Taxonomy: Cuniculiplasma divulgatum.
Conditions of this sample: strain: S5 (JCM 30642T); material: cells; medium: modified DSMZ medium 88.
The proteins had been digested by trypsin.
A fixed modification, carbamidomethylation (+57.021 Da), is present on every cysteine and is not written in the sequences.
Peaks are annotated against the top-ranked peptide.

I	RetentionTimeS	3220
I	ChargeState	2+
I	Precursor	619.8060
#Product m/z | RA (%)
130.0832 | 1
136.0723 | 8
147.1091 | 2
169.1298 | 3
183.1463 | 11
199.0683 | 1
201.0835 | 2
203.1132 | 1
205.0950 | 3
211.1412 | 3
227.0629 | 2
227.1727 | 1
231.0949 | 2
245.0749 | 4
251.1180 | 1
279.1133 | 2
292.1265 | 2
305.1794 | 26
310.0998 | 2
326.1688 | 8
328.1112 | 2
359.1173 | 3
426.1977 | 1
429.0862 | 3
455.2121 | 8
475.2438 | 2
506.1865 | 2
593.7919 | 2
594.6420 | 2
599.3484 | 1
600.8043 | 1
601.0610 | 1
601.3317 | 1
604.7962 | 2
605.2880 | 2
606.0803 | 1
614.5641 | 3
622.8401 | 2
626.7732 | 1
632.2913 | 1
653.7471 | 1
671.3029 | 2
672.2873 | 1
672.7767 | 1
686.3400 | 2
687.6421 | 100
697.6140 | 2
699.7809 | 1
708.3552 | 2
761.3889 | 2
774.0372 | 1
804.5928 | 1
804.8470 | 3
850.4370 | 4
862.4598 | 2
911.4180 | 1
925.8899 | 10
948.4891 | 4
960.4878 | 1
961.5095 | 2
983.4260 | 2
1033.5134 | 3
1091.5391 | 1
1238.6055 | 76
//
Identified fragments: y6 (708.3552), y8 +AA (850.4370), y11 +GSP (1091.5391), b2 +FG (205.0950), b3 +S (292.1265), y7-H2O (761.3889), precursor (1238.6055)
Interpretation: FGSPAAADFIDK 90%
Chemical formula: C57H83N13O18 | Theoretical neutral mass: 1237.5979 Da | Error: -0.4 ppm | Share of listed intensity explained: 25% | Bonds covered: 5 of 11 | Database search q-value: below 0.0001 | Measured neutral mass: 1237.597 Da